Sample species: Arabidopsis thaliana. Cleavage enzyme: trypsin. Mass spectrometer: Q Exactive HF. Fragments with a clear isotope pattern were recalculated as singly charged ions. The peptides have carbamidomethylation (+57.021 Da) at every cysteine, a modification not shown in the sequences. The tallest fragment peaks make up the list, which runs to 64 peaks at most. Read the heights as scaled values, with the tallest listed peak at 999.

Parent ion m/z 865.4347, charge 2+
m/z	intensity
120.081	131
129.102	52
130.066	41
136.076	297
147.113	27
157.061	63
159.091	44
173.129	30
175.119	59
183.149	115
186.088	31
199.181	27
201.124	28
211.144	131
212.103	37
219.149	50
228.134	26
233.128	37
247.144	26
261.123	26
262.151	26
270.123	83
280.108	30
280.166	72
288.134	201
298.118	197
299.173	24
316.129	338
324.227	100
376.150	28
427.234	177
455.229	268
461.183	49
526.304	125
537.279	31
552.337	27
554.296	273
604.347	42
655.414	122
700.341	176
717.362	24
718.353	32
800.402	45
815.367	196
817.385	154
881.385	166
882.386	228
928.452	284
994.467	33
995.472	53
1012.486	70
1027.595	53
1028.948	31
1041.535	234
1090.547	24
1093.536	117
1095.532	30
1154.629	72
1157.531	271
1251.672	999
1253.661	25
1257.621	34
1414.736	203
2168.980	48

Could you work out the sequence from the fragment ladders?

With a charge of 2+, the precursor at m/z 865.4347 amounts to 1728.855 Da as a neutral molecule.

y series, C-terminal residue first, counted from water plus a proton (19.018):
y1 175.119: +156.101 = R
y2 262.151: +87.032 = S
y4 537.279: +275.128 = a mass that would fit F + Q, or K + M(+15.99)
y5 700.341: +163.062 = Y
y6 815.367: +115.026 = D
y7 928.452: +113.085 = L/I
y8 1041.535: +113.083 = L/I
y9 1154.629: +113.094 = L/I
y10 1251.672: +97.043 = P
y11 1414.736: +163.064 = Y
What is left from the last y ion to MH+: 315.13 = a mass that would fit E + W

So far the sequence reads [315.13]YPLLLDY[275.128]SR, with masses in place of the unread parts. Read L as L or I.

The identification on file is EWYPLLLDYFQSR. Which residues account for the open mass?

315.13: EW, 315.122 by calculation
275.128: FQ, 275.127 by calculation
Peptide mass: 1728.851 Da (calculated).

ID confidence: 0.99
Explained peaks:
- y_1, 175.119
- y_2, 262.151
- y_4, 537.279
- y_5, 700.341
- y_6, 815.367
- y_7, 928.452
- y_8, 1041.535
- y_9, 1154.629
- y_10, 1251.672
- y_11, 1414.736
- b_2, 316.129
- b_2-H2O, 298.118
- b_3-H2O, 461.183
- a_2, 288.134
- PL-CO internal, 183.149
- PL internal, 211.144
- YP-CO internal, 233.128
- YP internal, 261.123
- PLL internal, 324.227
- PLLLD internal, 552.337
- imm. F, 120.081
- imm. Y, 136.076
- imm. W, 159.091